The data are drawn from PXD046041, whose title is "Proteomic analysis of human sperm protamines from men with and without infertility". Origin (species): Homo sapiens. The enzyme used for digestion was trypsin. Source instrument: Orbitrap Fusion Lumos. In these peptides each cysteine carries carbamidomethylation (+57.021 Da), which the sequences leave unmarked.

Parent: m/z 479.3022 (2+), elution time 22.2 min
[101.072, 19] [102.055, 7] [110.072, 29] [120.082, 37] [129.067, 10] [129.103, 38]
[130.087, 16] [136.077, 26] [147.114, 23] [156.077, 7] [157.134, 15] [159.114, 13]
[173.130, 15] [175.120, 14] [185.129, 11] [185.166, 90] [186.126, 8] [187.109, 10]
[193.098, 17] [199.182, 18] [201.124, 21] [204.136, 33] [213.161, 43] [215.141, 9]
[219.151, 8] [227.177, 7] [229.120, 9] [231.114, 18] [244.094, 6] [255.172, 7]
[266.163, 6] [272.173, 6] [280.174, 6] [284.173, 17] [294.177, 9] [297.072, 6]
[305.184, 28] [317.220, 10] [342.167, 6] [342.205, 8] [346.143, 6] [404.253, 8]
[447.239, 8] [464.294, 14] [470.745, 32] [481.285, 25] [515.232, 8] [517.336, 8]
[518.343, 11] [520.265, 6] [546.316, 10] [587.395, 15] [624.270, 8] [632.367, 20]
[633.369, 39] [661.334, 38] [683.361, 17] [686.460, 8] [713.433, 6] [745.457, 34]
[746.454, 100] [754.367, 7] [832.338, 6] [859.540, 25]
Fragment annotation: 147.114 y1, 204.136 y2, 305.184 y3, 404.253 y4, 517.336 y5, 632.367 y6, 745.457 y7, 213.161 b2, 129.103 y1-18, 130.087 y1-17, 186.126 y2-18, 187.109 y2-17, 185.166 a2, 342.205 int LID
Match: VLIDLVTGK
Estimated confidence: 0.99
PTMs: none; Error: -0.8 ppm; Bonds covered: 7 of 8; Residues the ladder does not order: V1-L2